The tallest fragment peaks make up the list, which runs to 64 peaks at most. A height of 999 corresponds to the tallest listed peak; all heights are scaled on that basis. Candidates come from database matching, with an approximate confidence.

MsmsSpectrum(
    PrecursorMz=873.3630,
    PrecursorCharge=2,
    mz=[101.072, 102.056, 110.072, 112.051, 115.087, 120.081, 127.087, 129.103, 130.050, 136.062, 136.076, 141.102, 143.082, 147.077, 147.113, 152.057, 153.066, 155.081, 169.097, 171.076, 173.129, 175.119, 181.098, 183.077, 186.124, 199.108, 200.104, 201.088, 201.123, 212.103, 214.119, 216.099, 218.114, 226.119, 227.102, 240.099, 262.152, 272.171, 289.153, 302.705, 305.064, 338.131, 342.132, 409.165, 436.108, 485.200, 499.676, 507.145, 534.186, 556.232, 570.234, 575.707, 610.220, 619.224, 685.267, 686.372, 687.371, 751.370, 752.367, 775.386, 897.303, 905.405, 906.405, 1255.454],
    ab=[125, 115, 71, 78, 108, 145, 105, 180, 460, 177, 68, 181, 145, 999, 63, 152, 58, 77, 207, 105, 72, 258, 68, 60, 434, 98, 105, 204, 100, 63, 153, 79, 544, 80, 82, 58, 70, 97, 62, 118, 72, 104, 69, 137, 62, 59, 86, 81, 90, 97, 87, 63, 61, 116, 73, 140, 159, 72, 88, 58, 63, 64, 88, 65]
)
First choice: S[+79.9663]HMAFENTSTSIAAAQ [0.99]
PTMs: phosphorylation on S1 | Molecular formula: C69H109N20O29PS | Precursor mass error: -0.8 ppm | Bonds covered: 8 of 15 | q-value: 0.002 | Protein match: UTP--glucose-1-phosphate uridylyltransferase (NCU02797, Q7SEL5)
Annotation: 147.077 = y1, 218.114 = y2, 130.050 = y1-NH3, 201.088 = y2-NH3, 214.119 = AAA internal, 120.081 = immonium F, 143.082 = AA internal, 409.165 = b4-H3PO4, 101.072 = immonium Q, 102.056 = immonium E, 115.087 = AA-CO internal, 200.104 = y2-H2O, 338.131 = b3-H3PO4, 201.123 = SI internal, 556.232 = b5-H3PO4, 534.186 = b9-H2O(2+), 499.676 = b8(2+), 507.145 = b4, 216.099 = NT internal, 685.267 = b6-H3PO4, 305.064 = b2, 173.129 = SI-CO internal, 110.072 = immonium H, 1255.454 = b11-H2O, 897.303 = b7, 289.153 = y3, 436.108 = b3

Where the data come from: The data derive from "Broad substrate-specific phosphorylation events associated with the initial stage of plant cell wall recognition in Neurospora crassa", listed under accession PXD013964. Derived from Neurospora crassa. Sample details: strain: FGSC 2489; genotype: wild type; medium: Vogel's salts, pre-grown on 2% sucrose; treatment: glucomannodextrins; dose: 2 mM; time: 2 minute; extract: IMAC phosphopeptide enrichment. Cleavage enzyme: trypsin. The peptides were measured on Q Exactive.